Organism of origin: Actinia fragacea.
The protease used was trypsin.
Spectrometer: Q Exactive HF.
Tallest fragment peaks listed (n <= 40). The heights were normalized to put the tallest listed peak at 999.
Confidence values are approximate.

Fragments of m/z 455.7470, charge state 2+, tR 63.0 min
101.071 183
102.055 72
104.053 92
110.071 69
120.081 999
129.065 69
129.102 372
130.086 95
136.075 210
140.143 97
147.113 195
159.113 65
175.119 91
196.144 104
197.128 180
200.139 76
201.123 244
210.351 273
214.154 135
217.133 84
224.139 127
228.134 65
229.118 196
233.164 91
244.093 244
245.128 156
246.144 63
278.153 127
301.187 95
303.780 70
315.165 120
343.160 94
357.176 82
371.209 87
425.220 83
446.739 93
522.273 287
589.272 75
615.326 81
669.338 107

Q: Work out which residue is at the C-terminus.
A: Lysine, symbol K.

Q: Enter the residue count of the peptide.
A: A total of 7 residues.

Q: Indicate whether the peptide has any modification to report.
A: No modification to report.

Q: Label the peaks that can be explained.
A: 101.071: a1 | 104.053: imm(M) | 120.081: imm(F) | 129.102: y1-H2O | 130.086: y1-NH3 | 147.113: y1 | 214.154: a2 | 217.133: internal-FP-CO | 224.139: b2-H2O | 245.128: internal-FP | 278.153: y2 | 371.209: b3-H2O | 425.220: y3 | 446.739: parent-H2O++ | 522.273: y4 | 615.326: b5-H2O | 669.338: y5

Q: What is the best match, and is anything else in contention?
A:
- QLFPFMK - 99%

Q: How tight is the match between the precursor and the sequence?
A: The error is +1.3 ppm relative to the theoretical m/z of 455.7464.

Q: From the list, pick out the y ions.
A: y1, y2, y3, y4 and y5.